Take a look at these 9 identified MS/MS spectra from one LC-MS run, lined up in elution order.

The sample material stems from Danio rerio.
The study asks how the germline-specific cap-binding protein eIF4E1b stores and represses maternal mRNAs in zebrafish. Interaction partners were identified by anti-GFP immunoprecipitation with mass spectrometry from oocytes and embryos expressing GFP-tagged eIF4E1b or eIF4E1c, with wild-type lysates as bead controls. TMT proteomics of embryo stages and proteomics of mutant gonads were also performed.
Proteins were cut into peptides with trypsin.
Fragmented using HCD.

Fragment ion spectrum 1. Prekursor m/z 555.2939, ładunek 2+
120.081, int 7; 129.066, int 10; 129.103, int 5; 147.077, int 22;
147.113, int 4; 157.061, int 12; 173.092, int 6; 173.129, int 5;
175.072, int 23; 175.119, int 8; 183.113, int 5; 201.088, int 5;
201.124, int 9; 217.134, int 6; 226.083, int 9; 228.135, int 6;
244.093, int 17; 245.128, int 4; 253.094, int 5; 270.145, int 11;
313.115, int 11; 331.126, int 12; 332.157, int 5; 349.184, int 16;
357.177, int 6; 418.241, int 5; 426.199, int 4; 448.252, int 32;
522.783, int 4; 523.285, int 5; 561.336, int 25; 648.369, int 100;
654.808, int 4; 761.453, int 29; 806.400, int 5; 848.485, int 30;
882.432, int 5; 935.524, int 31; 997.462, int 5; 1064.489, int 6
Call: SSSSLSIVSSR [confident]
Explained intensity: 75%
Species: Danio rerio
Residues whose order the peaks leave open: none
What each peak is:
147.077 a2
157.061 b2-H2O
173.129 int. SL-CO
175.072 b2
175.119 y1
183.113 int. SL-H2O
201.124 int. SL
244.093 b3-H2O
245.128 y2-NH3
331.126 b4-H2O
332.157 y3-NH3
349.184 y3
448.252 y4
561.336 y5
648.369 y6
761.453 y7
848.485 y8
935.524 y9
Probably mixed in: LNEPFEETTADDRK (3+), giving y1 147.113, b2 228.135, b3 357.177, y3 418.241, y7 806.400, y9 1064.489

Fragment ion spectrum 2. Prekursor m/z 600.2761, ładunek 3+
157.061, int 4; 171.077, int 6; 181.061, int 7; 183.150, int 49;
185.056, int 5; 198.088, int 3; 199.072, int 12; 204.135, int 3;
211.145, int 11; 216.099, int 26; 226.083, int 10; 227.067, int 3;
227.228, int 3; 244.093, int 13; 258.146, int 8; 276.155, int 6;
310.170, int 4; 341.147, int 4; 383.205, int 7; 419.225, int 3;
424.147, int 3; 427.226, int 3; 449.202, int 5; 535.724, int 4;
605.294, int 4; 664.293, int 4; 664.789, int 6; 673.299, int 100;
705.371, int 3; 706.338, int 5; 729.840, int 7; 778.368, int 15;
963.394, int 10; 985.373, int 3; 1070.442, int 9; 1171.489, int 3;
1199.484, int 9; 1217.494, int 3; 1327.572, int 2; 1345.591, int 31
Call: NEPIPERPPQC[+45.9877]SEEK [probable]
Species: Danio rerio
What each peak is:
183.150 int. PI-CO
211.145 int. PI
216.099 a2
226.083 b2-H2O
227.067 b2-NH3
244.093 b2
258.146 y2-H2O
276.155 y2
341.147 b3
383.205 int. PER
664.293 y11-H2O++
664.789 y11-NH3++
673.299 y11++
705.371 int. PERPPQ
729.840 y12++
778.368 y13++
963.394 y8
1327.572 y11-H2O
1345.591 y11

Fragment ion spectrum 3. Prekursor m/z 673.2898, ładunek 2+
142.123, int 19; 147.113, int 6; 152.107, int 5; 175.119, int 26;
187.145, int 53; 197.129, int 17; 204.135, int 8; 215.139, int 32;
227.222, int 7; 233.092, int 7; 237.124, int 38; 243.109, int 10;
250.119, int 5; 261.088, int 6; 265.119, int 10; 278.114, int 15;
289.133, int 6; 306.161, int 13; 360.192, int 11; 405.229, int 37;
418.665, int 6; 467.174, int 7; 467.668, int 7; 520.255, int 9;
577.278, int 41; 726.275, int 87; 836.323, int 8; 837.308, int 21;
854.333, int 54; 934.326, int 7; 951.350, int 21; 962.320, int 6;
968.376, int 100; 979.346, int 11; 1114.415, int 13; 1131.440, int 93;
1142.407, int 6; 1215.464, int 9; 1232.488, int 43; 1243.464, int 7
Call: ITYNQC[+45.9877]GDVMR [probable]
What each peak is:
175.119 y1
187.145 a2
197.129 b2-H2O
215.139 b2
237.124 int. TY-CO
243.109 int. NQ
250.119 int. YN-CO
265.119 int. TY
278.114 int. YN
289.133 y2-NH3
306.161 y2
360.192 b3-H2O
405.229 y3
418.665 y7-H2O++
520.255 y4
577.278 y5
726.275 y6
836.323 y7-H2O
837.308 y7-NH3
854.333 y7
951.350 y8-NH3
968.376 y8
1114.415 y9-NH3
1131.440 y9
1215.464 y10-NH3
1232.488 y10

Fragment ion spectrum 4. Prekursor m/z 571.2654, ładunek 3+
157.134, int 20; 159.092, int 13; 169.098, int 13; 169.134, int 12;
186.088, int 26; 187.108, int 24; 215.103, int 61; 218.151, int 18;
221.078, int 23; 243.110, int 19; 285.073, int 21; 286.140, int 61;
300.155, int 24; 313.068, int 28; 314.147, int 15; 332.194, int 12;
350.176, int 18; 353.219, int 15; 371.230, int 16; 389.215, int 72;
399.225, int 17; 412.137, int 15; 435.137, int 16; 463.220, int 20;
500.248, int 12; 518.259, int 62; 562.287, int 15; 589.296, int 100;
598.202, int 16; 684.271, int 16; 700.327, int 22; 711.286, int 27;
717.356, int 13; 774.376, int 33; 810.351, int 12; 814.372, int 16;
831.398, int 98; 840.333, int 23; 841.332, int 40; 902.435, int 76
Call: VDAIYC[+45.9877]VAGGQAEGNAK [probable]
Species: Danio rerio
What each peak is:
186.088 int. GQ
187.108 a2
215.103 b2
218.151 y2
243.110 int. GGQ
285.073 int. YC[+45.9877]-CO
286.140 b3
300.155 int. DAI
313.068 int. YC[+45.9877]
314.147 int. AGGQ
332.194 y3
350.176 y7-H2O++
371.230 a4
389.215 y4
399.225 b4
412.137 int. YC[+45.9877]V
463.220 int. DAIY
500.248 y5-H2O
518.259 y5
562.287 b5
589.296 y6
700.327 y7-NH3
711.286 b6
717.356 y7
774.376 y8
810.351 b7
814.372 y9-NH3
831.398 y9
902.435 y10

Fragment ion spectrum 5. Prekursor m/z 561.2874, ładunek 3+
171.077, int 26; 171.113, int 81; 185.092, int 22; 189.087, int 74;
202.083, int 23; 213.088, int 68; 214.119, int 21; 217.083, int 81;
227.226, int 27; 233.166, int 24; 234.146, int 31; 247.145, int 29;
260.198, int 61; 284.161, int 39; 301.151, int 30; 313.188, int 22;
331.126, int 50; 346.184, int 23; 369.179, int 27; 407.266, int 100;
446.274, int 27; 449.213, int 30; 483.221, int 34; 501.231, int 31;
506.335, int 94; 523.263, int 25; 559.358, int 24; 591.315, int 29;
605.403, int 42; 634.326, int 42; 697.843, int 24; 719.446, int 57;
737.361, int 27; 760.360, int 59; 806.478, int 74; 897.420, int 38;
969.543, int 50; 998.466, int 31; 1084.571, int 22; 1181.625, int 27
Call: GLSENPDYSNVVFLK [confident]
Explained intensity: 70%
Species: Danio rerio
Residues whose order the peaks leave open: G1-L2, S3-N5, L14-K15
What each peak is:
171.113 b2
185.092 int. PD-CO
189.087 int. SE-CO
202.083 int. SN
213.088 int. PD
214.119 int. NV
217.083 int. SE
247.145 int. VF
260.198 y2
301.151 int. SNV
313.188 int. NVV
331.126 int. SEN
369.179 b4-H2O
407.266 y3
483.221 b5-H2O
501.231 b5
506.335 y4
591.315 y10++
605.403 y5
719.446 y6
806.478 y7
969.543 y8
1084.571 y9
1181.625 y10

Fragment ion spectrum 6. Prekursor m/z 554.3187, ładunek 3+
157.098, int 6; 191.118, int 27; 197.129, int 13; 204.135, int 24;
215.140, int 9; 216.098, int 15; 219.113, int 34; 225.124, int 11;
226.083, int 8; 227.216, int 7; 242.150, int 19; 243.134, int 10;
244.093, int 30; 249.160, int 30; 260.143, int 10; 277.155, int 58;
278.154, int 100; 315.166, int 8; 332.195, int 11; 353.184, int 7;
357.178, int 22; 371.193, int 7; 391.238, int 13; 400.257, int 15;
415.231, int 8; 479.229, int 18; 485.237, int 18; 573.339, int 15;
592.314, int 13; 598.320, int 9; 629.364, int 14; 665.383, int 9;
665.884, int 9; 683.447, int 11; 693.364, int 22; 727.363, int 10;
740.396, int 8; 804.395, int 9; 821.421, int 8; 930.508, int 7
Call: FALPSPEHVLGLPVGK [probable]
Explained intensity: 23%
Species: Danio rerio
Residues whose order the peaks leave open: F1-A2, P4-S5, P6-V9, L10-L12, P13-V14, G15-K16
What each peak is:
191.118 a2
204.135 y2
219.113 b2
332.195 b3
400.257 y4
573.339 y11++
665.383 y13++
665.884 y13++ isotope
683.447 y7
Probably mixed in: NELQIELQTLM(ox)QGK (3+), giving b2 244.093, b3 357.178, y4 479.229, b4 485.237, y5 592.314, b5 598.320, y6 693.364, b6 727.363, y7 821.421

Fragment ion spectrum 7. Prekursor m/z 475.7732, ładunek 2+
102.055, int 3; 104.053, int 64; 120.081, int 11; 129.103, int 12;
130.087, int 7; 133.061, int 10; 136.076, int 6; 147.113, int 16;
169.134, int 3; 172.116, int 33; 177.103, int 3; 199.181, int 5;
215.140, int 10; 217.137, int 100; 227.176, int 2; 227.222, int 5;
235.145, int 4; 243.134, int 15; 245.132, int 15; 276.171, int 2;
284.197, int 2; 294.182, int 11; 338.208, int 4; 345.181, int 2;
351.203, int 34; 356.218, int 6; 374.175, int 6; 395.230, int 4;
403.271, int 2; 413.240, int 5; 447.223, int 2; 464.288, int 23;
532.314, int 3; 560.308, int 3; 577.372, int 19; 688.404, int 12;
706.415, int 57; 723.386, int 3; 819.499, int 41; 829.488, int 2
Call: MLELLGFK [confident]
Explained intensity: 85%
Species: Danio rerio
Residues whose order the peaks leave open: none
What each peak is:
102.055 immonium E
104.053 immonium M
120.081 immonium F
129.103 y1-H2O
130.087 y1-NH3
147.113 y1
199.181 int. LL-CO
215.140 int. LE-CO
217.137 a2
227.176 int. LL
243.134 int. LE
245.132 b2
276.171 y2-H2O
284.197 int. LLG
294.182 y2
338.208 int. LEL-H2O
351.203 y3
356.218 int. LEL
374.175 b3
413.240 int. ELLG
464.288 y4
577.372 y5
688.404 y6-H2O
706.415 y6
819.499 y7

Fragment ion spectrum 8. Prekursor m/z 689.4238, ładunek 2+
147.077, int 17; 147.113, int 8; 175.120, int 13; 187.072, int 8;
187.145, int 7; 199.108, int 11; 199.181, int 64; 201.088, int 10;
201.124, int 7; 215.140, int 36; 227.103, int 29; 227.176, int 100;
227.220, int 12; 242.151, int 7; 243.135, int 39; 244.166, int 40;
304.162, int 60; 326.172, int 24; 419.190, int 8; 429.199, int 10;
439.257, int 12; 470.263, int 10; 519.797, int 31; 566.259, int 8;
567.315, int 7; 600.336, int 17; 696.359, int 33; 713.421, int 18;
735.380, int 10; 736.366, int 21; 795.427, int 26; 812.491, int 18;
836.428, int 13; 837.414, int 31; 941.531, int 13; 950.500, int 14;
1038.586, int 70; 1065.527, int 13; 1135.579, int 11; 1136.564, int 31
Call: ILIPEVLGAEVPK [confident]
Explained intensity: 52%
Species: Danio rerio
Residues whose order the peaks leave open: G8-V11
What each peak is:
147.113 y1
199.108 int. PE-CO
199.181 a2
201.088 int. AE
227.103 int. PE
227.176 b2
242.151 int. LGA
244.166 y2
326.172 int. PEV
439.257 int. IPEV
519.797 y10++
567.315 int. PEVLGA
600.336 y6
713.421 y7
812.491 y8
941.531 y9
1038.586 y10

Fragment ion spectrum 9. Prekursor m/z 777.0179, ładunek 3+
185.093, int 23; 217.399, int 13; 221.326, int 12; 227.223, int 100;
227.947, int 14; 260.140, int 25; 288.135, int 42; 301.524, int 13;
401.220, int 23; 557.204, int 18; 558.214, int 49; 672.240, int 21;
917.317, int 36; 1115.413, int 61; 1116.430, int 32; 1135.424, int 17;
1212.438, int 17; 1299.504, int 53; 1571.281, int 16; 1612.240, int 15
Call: TWLLGMGASIPSPTMNDSSSC[+45.9877]K [probable]
Species: Danio rerio
What each peak is:
185.093 int. PS
260.140 a2
288.135 b2
401.220 b3
557.204 y5
558.214 y10++
672.240 y6
917.317 y8
1115.413 y10
1299.504 y12